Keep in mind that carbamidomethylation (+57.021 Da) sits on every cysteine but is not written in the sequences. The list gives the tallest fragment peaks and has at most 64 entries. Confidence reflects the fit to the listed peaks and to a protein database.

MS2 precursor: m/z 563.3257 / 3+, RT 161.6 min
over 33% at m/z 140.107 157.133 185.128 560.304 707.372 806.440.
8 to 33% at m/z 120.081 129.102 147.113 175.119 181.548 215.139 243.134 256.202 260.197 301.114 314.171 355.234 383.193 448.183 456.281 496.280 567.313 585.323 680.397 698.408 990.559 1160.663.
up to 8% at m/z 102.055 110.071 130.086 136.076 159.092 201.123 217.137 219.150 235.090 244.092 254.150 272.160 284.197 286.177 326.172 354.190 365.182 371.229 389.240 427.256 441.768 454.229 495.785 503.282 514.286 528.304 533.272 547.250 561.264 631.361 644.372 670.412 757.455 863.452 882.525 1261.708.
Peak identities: 147.113 y1 +K; 260.197 y2 +I; 389.240 y3 +E; 503.282 y4 +N; 560.304 y5 +G; 707.372 y6 +F; 354.190 y6++; 806.440 y7 +V; 990.559 y8 +K(+56.03); 495.785 y8++; 1160.663 y10 +GL; 1261.708 y11 +T; 631.361 y11++; 185.128 b2 +AL; 314.171 b3 +E; 427.256 b4 +L; 528.304 b5 +T; 585.323 b6 +G; 698.408 b7 +L; 882.525 b8 +K(+56.03); 441.768 b8++; 129.102 y1-H2O; 130.086 y1-NH3; 371.229 y3-H2O; 567.313 b6-H2O; 680.397 b7-H2O; 157.133 a2; 286.177 a3; 670.412 a7; 215.139 internal LT; 243.134 internal LE; 244.092 internal NE; 254.150 internal LTG-H2O; 256.202 internal K(+56.03)V-CO; 272.160 internal LTG; 284.197 internal K(+56.03)V; 301.114 internal GNE; 355.234 internal GLK(+56.03); 448.183 internal FGNE; 456.281 internal TGLK(+56.03); 102.055 imm E; 120.081 imm F
Putative peptide: ALELTGLK(+56.03)VFGNEIK
Chance of being right: 0.90
Mods: propionylation on K8; Elemental formula: C78H130N18O23; Calculated mass: 1686.9556 Da; Explained intensity: 78%; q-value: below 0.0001; Organism: Homo sapiens; Measured neutral mass: 1686.955 Da; Residues whose order the peaks leave open: A1-L2

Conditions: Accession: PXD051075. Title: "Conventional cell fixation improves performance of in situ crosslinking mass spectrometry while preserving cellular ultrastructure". Organisms in this study: Escherichia coli and Homo sapiens. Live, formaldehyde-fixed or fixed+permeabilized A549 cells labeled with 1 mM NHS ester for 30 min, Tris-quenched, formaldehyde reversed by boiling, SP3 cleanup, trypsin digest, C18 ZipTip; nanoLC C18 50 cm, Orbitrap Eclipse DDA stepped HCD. Recorded for this sample: strain: A549; material: cells; treatment: 4% formaldehyde fixation; dose: 1 mM labeling reagent; time: 30 min labeling; medium: Ham's F-12K with 10% FBS. The digestion used trypsin. The measurements used Orbitrap Eclipse as the mass spectrometer and HCD for fragmentation.